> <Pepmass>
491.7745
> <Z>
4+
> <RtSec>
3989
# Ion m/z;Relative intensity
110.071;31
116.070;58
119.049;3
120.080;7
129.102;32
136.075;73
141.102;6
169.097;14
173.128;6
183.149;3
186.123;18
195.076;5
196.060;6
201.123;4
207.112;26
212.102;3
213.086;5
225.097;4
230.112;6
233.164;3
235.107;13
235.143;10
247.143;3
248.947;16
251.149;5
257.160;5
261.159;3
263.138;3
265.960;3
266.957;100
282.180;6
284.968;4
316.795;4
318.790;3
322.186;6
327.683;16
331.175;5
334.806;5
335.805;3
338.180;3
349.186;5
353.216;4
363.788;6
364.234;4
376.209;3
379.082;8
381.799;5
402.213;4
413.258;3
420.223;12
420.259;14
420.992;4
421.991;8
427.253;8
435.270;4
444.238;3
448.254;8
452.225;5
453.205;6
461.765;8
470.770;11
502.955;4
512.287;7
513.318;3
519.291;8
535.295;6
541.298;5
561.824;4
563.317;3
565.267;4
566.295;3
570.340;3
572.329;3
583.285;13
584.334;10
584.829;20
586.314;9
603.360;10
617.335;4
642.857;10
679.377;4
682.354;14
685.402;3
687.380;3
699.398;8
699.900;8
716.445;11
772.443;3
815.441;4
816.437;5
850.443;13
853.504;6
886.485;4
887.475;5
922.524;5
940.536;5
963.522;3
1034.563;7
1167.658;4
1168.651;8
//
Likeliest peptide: YAGKYVPAIAHLIHSLNP
Reliability: 99%
Also possible: none
Chemical formula: C93H142N24O23
Calculated mass: 1963.0680 Da
Backbone bonds with an ion: 14 of 17
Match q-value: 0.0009
Source protein: Probable serine carboxypeptidase CPVL (CPVL, Q9H3G5)
Position in protein: 205-222
Organism: Homo sapiens
Explained peaks: imm(H) 110.071 | y1 116.070 | imm(Y) 136.075 | a2 207.112 | y2-H2O 212.102 | y2-NH3 213.086 | y2 230.112 | b2 235.107 | int. AGK 257.160 | int. PAI 282.180 | int. IAH 322.186 | int. IHS 338.180 | int. GKY 349.186 | int. PAIA 353.216 | int. HLI 364.234 | b4-H2O 402.213 | b4 420.223 | int. IAHL 435.270 | int. GKYV 448.254 | int. HSLN 452.225 | b14+++ 512.287 | b15+++ 541.298 | b5 583.285 | y11-H2O++ 584.334 | y11-NH3++ 584.829 | b11++ 586.314 | int. PAIAHL 603.360 | b12++ 642.857 | b6 682.354 | b13++ 699.398 | b13++ M+1 699.900 | b8 850.443 | b9 963.522 | b10 1034.563 | y11-H2O 1167.658 | y11-NH3 1168.651

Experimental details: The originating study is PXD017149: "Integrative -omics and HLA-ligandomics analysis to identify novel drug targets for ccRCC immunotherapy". The sample analysed here came from Homo sapiens. The peptides under study were measured in the absence of a protease digestion step. Instrument = LTQ Orbitrap; fragmentation = HCD.